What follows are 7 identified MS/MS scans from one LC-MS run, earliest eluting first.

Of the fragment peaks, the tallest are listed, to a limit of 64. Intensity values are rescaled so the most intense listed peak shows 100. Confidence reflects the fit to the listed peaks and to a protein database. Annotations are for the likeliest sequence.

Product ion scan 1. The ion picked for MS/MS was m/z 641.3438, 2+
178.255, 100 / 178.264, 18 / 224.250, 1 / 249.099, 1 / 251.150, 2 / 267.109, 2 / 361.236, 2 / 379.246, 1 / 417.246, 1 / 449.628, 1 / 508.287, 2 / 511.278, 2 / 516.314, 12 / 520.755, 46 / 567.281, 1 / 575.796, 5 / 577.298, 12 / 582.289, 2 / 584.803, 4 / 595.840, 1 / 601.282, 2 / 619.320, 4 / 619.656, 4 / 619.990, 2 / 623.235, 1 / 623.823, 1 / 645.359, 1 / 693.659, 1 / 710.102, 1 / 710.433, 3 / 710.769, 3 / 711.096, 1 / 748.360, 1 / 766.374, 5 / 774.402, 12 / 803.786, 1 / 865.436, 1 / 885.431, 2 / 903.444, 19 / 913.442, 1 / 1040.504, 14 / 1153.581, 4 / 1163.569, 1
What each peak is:
520.755: y8 2+
903.444: y7
1040.504: y8
577.298: y9 2+
516.314: y4
774.402: y6
575.796: b9 2+
766.374: b6
619.320: b5-H2O
1153.581: y9
508.287: b4
251.150: int. IH
361.236: b3-H2O
267.109: int. HE
511.278: b8 2+
885.431: y7-H2O
865.436: b7
417.246: y3
249.099: int. HE-H2O
567.281: b9-NH3 2+
748.360: b6-H2O
379.246: b3
645.359: y5
Peptide matches:
* KIHEEEVREL 0.99
Molecular formula: C55H92N16O19
Cleavages seen: 9 of 9
Measured neutral mass: 1280.673 Da

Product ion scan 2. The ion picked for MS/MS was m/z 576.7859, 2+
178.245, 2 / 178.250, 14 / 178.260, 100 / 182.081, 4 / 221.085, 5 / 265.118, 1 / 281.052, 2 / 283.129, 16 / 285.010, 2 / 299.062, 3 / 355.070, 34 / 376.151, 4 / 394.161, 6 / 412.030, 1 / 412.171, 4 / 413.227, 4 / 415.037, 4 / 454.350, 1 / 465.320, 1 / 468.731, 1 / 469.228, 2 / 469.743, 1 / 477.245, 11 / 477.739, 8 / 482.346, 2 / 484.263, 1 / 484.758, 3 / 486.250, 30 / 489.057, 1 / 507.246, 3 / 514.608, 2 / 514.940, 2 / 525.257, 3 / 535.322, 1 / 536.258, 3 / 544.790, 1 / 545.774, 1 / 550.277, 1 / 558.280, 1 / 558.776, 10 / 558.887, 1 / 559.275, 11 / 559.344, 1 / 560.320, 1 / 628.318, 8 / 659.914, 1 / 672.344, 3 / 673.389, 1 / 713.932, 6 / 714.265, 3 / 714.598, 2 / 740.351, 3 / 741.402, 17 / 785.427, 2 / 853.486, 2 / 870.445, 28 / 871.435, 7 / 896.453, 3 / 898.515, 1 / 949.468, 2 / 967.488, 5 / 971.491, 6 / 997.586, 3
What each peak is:
486.250: b9 2+
870.445: b8
741.402: b7
283.129: y2
477.245: b9-H2O 2+
477.739: b9-NH3 2+
628.318: b6
971.491: b9
394.161: y3-H2O
967.488: y8
412.171: y3
413.227: b4
182.081: y1
507.246: y4-H2O
740.351: y6
525.257: y4
896.453: y7
949.468: y8-H2O
265.118: y2-H2O
Peptide matches:
* NAARSQLETY 0.99
Molecular formula: C48H77N15O18
Cleavages seen: 7 of 9
Measured neutral mass: 1151.557 Da
Probably mixed in: RVLLPTGNQR [z=2] - b4 482.346, y6 672.344, y7 785.427, y8 898.515, y9 997.586

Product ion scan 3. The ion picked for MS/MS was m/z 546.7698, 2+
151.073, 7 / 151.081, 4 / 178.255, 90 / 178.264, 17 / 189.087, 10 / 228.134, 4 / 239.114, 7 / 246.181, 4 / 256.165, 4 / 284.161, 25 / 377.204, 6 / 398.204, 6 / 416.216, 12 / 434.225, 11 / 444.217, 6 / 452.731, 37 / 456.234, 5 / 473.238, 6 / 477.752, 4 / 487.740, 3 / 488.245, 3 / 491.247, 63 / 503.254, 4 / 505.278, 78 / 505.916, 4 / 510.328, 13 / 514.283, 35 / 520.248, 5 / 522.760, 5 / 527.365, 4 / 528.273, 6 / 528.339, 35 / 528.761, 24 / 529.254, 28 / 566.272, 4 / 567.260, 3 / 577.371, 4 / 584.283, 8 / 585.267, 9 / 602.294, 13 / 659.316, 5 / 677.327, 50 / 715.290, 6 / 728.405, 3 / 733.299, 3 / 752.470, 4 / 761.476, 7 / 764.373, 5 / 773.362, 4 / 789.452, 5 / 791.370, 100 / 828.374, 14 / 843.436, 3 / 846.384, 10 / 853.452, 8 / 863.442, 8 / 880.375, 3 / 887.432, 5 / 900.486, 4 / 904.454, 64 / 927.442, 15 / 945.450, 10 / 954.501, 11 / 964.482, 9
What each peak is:
791.370: y7
904.454: y8
491.247: y5
677.327: y6
452.731: y8 2+
284.161: b3-H2O
602.294: b5
416.216: b4
434.225: y4
189.087: b2
585.267: b5-NH3
584.283: b5-H2O
444.217: y8-NH3 2+
398.204: b4-H2O
473.238: y5-H2O
377.204: y3
887.432: y8-NH3
659.316: b6
228.134: int. IN
503.254: y9 2+
773.362: y7-H2O
Peptide matches:
* STINWGGTEK 0.99
Molecular formula: C47H73N13O17
Cleavages seen: 7 of 9
Measured neutral mass: 1091.525 Da
Probably mixed in: HTM[Oxidation]EFALVK [z=2] - b2 239.114, y2 246.181, y5 577.371, b6 733.299, b7 846.384, y7 853.452, b8 945.450, y8 954.501

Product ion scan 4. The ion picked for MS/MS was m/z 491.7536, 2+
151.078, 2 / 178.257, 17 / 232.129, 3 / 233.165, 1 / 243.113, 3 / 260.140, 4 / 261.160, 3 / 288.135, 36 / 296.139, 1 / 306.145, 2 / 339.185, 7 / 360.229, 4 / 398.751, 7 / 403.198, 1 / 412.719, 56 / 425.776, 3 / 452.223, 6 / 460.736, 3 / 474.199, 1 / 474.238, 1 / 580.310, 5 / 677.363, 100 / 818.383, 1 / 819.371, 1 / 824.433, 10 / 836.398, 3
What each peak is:
677.363: y6
412.719: y7 2+
288.135: b3-H2O
824.433: y7
339.185: y6 2+
580.310: y5
836.398: b8
306.145: b3
403.198: b4
818.383: b8-H2O
819.371: b8-NH3
Peptide matches:
* GTFPGNYVK 0.98
Molecular formula: C46H67N11O13
Cleavages seen: 4 of 8
Measured neutral mass: 981.493 Da

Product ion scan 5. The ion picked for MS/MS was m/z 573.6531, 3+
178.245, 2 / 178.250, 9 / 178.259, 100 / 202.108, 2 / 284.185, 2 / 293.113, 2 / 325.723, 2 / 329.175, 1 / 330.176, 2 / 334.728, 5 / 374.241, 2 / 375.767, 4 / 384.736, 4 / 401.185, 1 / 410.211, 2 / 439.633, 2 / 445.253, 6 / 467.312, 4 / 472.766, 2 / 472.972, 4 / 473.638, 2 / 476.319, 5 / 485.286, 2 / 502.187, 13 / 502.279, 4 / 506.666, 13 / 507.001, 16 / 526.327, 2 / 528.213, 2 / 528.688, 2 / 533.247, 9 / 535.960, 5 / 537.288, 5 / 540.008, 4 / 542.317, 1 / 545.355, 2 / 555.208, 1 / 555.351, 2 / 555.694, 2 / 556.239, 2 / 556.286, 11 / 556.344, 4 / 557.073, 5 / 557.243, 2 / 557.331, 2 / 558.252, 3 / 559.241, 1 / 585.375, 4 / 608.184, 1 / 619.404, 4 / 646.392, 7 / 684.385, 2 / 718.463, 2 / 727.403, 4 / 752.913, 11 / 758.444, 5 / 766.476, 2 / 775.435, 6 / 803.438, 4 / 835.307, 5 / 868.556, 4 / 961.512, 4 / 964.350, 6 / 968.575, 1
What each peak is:
752.913: y12 2+
646.392: y6
775.435: y7
535.960: y13 3+
758.444: b6
537.288: b8 2+
502.279: y12 3+
803.438: y13 2+
961.512: y8
472.766: b7 2+
684.385: y11 2+
Peptide matches:
* ITHRIHWESASLLR 0.90
Molecular formula: C77H123N25O20
Cleavages seen: 6 of 13
Measured neutral mass: 1717.937 Da

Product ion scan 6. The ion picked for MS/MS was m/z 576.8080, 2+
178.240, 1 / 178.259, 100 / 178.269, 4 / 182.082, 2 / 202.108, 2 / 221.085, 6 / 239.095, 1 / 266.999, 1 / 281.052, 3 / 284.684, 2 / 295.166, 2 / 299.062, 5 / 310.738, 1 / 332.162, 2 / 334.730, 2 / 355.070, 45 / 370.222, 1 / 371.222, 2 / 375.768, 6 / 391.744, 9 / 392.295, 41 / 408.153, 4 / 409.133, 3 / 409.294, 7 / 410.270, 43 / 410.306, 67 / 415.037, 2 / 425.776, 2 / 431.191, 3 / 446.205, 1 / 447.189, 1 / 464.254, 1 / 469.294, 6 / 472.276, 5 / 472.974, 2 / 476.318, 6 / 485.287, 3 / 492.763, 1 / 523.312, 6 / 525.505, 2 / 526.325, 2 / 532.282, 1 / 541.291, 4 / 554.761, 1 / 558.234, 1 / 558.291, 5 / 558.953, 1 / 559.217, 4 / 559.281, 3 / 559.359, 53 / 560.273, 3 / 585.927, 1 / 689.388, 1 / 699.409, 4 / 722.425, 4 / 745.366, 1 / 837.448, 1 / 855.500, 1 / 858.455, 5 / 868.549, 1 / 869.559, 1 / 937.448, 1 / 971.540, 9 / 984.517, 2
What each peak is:
971.540: b8
858.455: b7
541.291: y8 2+
722.425: y5
431.191: b4
984.517: y7
182.082: y1
295.166: y2
745.366: b6
532.282: y8-H2O 2+
492.763: y7 2+
837.448: y6
Peptide matches:
* APFDWKILY 0.90
Molecular formula: C59H81N11O13
Cleavages seen: 7 of 8
Measured neutral mass: 1151.601 Da

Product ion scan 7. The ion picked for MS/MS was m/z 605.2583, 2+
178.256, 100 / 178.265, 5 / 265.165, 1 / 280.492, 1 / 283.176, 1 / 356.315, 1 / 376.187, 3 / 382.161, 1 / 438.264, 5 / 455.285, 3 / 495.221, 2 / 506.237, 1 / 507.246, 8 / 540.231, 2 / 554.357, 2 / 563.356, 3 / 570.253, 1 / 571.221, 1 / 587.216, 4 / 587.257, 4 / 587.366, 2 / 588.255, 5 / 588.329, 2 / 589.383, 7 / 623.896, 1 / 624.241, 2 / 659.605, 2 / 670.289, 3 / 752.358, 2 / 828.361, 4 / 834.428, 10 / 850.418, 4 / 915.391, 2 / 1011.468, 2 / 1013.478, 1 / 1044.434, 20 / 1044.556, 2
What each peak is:
1044.434: b9
828.361: b7
670.289: b5
540.231: y5
915.391: b8
382.161: y3
Peptide matches:
* FPFDYSASEF 0.90
Molecular formula: C59H72N10O18
Cleavages seen: 4 of 9
Measured neutral mass: 1208.502 Da

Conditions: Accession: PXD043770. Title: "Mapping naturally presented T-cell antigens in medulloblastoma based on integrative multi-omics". The sample was sourced from Homo sapiens. Sample conditions: material: brain tumor tissue; clinical group: medulloblastoma; extract: HLA class I immunoprecipitation (W6/32). The peptides under study were measured in the absence of a protease digestion step. How were the spectra acquired? On Orbitrap Fusion Lumos, using CID.